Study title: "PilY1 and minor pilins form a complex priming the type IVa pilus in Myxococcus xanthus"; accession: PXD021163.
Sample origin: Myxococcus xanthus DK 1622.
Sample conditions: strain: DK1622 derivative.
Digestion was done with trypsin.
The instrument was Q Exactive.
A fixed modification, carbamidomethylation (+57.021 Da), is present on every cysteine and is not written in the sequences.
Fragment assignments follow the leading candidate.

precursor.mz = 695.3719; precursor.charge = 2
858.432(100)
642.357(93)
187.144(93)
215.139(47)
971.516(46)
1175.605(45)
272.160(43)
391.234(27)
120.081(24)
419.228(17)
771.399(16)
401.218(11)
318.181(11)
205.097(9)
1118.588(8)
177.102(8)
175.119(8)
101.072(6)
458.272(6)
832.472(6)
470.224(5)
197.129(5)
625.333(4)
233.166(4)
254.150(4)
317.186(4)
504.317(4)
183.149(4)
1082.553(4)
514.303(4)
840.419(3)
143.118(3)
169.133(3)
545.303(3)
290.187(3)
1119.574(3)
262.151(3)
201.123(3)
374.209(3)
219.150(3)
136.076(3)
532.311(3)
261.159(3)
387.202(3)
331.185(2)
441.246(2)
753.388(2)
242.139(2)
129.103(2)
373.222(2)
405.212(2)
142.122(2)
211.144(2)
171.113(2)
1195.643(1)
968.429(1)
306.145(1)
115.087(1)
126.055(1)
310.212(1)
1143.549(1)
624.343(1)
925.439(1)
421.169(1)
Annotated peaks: 858.432: y8, 642.357: y6, 187.144: a2, 215.139: b2, 971.516: y9, 1175.605: y11, 272.160: b3, 391.234: a4, 120.081: imm. F, 419.228: b4, 771.399: y7, 401.218: b4-H2O, 318.181: internal LGF, 205.097: internal GF, 1118.588: y10, 177.102: internal GF-CO, 175.119: y1, 458.272: y4, 197.129: b2-H2O, 625.333: y6-NH3, 233.166: internal FI-CO, 254.150: b3-H2O, 504.317: a5, 514.303: b5-H2O, 840.419: y8-H2O, 143.118: internal LG-CO, 545.303: y5, 262.151: y2, 201.123: internal IS, 532.311: b5, 261.159: internal FI, 441.246: y4-NH3, 753.388: y7-H2O, 405.212: internal GFIS, 171.113: internal LG, 624.343: y6-H2O
Sequence: TLGFISEPSPVSR, 99%
Formula: C62H100N16O20; Monoisotopic mass: 1388.7300 Da; Precursor mass error: -0.5 ppm; Bond coverage: 10 of 12; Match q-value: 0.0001; From protein: Peptidase, M20E (Gly-X carboxypeptidase) subfamily (MXAN_2289, Q1DA13); Residues: 389-401; Taxon: Myxococcus xanthus; Measured neutral mass: 1388.729 Da; Order taken from the database: T1-L2, P10-V11